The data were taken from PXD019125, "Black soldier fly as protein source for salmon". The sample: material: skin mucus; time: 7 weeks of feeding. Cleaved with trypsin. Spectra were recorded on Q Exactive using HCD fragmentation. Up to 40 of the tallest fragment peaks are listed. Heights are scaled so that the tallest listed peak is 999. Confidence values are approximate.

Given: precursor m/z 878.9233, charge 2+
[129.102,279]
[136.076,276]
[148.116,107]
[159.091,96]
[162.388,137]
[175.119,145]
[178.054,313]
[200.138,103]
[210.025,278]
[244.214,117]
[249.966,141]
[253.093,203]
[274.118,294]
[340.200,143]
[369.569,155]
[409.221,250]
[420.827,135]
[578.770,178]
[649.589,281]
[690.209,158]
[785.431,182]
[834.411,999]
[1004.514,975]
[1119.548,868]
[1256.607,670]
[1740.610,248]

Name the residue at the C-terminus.
Arginine, written R.

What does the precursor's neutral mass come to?
1755.832 Da, which is the difference m/z − 1.00728 multiplied by 2.

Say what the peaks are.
[(175.119, "y1"), (409.221, "y3"), (834.411, "y7"), (1004.514, "y9"), (1256.607, "y11"), (274.118, "b2"), (1119.548, "b10"), (253.093, "int(HD)"), (159.091, "imm. W")]

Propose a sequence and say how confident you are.
SWNIHDGLPVNDFSR, near certain, 99%

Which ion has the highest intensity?
The ion y7 gives the peak at m/z 834.411; it corresponds to the last 7 residues (PVNDFSR), charge 1+.

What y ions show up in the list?
y1, y3, y7, y9 and y11.

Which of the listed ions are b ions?
b2 and b10.